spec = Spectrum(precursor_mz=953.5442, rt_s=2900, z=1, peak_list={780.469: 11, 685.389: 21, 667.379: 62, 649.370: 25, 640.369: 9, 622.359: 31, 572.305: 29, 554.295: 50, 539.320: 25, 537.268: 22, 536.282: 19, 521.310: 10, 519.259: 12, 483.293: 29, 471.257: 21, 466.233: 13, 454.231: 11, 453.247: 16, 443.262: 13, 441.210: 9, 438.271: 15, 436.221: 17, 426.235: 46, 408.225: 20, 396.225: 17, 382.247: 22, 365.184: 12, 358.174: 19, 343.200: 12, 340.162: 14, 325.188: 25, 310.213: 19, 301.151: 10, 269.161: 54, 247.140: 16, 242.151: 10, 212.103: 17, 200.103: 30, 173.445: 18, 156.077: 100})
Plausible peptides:
#1 DKNITLLH, probability 0.50
#2 GTAQLTLLH, probability 0.40
The fragments do not clearly separate these candidates.
Annotation for the first candidate: y1 156.08 | y2 269.16 | b3 358.17 | y3 382.25 | a4 443.26 | b4-H2O 453.25 | b4-NH3 454.23 | b4 471.26 | y4 483.29 | b5-H2O 554.30 | b5 572.31 | b6-H2O 667.38 | b6 685.39 | b7-H2O 780.47

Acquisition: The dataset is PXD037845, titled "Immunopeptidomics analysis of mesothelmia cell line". The sample under study is from Homo sapiens. The workflow contained no protease digestion step. MS used: Orbitrap Fusion.